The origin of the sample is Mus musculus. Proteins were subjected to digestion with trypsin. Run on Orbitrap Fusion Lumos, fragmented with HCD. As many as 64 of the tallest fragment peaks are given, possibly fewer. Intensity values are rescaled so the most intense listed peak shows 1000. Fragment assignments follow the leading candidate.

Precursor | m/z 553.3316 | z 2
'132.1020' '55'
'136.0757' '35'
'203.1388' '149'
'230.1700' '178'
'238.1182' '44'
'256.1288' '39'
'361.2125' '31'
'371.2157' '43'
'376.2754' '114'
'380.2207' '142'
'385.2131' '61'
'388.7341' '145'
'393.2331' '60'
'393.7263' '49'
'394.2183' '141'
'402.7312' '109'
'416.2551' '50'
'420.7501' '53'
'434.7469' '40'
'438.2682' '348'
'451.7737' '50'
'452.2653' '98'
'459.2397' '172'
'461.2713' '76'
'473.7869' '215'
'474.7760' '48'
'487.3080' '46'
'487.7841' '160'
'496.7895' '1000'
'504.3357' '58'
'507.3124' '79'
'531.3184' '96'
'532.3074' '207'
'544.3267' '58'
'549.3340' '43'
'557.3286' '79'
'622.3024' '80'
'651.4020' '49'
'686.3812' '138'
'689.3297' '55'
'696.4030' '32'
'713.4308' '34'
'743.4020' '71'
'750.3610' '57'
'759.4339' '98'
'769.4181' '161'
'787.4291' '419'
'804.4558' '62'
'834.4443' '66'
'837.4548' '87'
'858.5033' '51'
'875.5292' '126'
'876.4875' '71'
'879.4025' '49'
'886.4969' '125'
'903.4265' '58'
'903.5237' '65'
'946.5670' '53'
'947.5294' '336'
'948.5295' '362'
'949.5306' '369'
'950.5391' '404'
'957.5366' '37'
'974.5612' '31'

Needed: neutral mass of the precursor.
In daltons, 1104.649, from (m/z − 1.00728) × 2.

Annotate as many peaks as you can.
[(132.10, "y1"), (203.14, "y2"), (557.33, "y6"), (713.43, "y7"), (393.23, "b1"), (549.33, "b2"), (804.46, "b5"), (402.73, "b5++"), (903.52, "b6"), (452.27, "b6++"), (974.56, "b7"), (487.78, "b7++"), (696.40, "y7-NH3"), (531.32, "b2-H2O"), (532.31, "b2-NH3"), (686.38, "b4-NH3"), (787.43, "b5-NH3"), (393.73, "b5-H2O++"), (394.22, "b5-NH3++"), (886.50, "b6-NH3"), (957.54, "b7-NH3"), (875.53, "a6"), (946.57, "a7"), (544.33, "parent-H2O++"), (238.12, "internal PGT-H2O"), (256.13, "internal PGT"), (136.08, "Y immonium"), (230.17, "cleaved tag")]

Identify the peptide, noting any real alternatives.
[+229.1629]-YRPGTVAL
Conf.: 95%

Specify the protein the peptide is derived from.
Histone H3.3 (H3-3a, P84244), residues 42 to 49; it is shared, with other genes numbering 8.

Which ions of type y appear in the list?
y1, y2, y6 and y7.